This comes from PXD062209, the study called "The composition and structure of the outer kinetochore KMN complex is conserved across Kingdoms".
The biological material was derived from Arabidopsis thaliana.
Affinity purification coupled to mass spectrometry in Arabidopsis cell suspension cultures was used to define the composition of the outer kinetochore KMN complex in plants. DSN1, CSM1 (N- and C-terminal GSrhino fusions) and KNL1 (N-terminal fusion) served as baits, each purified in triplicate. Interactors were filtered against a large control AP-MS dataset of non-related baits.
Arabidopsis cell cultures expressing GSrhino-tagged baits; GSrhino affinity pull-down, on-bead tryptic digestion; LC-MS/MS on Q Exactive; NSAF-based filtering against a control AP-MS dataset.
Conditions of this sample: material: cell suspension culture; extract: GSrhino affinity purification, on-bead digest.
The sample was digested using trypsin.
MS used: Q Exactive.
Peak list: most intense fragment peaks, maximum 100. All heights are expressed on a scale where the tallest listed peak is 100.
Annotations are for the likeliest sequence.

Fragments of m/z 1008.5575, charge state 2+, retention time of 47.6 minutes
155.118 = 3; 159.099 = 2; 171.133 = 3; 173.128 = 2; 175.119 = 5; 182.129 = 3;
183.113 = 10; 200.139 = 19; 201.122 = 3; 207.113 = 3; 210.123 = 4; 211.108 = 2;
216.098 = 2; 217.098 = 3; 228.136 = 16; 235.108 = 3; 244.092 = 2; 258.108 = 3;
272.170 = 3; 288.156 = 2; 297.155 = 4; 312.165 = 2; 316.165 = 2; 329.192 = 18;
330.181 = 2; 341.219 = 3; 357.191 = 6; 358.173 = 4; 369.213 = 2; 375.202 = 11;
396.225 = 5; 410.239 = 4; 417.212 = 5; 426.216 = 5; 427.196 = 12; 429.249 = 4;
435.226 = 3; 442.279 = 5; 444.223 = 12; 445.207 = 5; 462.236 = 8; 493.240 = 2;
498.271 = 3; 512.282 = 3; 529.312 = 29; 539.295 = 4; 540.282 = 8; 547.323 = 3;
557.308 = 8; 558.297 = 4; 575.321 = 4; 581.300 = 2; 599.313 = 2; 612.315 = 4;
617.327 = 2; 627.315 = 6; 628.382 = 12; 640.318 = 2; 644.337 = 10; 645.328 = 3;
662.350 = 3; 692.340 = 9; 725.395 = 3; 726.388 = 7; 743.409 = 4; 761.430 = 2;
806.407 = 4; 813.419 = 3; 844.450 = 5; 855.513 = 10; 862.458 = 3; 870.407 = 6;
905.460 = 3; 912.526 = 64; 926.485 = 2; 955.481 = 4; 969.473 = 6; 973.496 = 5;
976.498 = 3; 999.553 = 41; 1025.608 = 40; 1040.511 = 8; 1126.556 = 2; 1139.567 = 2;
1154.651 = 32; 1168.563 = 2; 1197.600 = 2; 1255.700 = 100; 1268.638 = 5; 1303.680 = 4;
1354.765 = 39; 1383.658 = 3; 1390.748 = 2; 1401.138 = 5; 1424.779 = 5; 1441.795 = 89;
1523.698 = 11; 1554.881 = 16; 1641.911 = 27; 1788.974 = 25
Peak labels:
- 175.119: y1
- 272.170: y2
- 329.192: y3
- 442.279: y4
- 529.312: y5
- 628.382: y6
- 855.513: y8
- 912.526: y9
- 1025.608: y10
- 1154.651: y11
- 1255.700: y12
- 1354.765: y13
- 1441.795: y14
- 1554.881: y15
- 1641.911: y16
- 1788.974: y17
- 228.136: b2
- 375.202: b3
- 462.236: b4
- 575.321: b5
- 662.350: b6
- 761.430: b7
- 862.458: b8
- 312.165: y3-NH3
- 512.282: y5-NH3
- 1424.779: y14-NH3
- 210.123: b2-H2O
- 211.108: b2-NH3
- 357.191: b3-H2O
- 358.173: b3-NH3
- 444.223: b4-H2O
- 445.207: b4-NH3
- 557.308: b5-H2O
- 558.297: b5-NH3
- 644.337: b6-H2O
- 645.328: b6-NH3
- 743.409: b7-H2O
- 844.450: b8-H2O
- 973.496: b9-H2O
- 200.139: a2
- 547.323: a5
- 999.553: prec-H2O++
- 173.128: internal SL-CO
- 183.113: internal SL-H2O
- 201.122: internal SL
- 207.113: internal FS-CO
- 217.098: internal FS-H2O
- 235.108: internal FS
- 288.156: internal SLS
- 435.226: internal FSLS
Suggested sequence: QVFSLSVTEIGNLVSLGPR
Probability correct: 0.99
Lower-ranked matches: -
Modifications: none; Calculated monoisotopic mass: 2015.1051 Da; Mass error: -2.3 ppm; Share of listed intensity explained: 79%; Protein: Single-stranded DNA-binding protein WHY3, chloroplastic (WHY3, Q66GR6); Residues: 142-160; Organism: Arabidopsis thaliana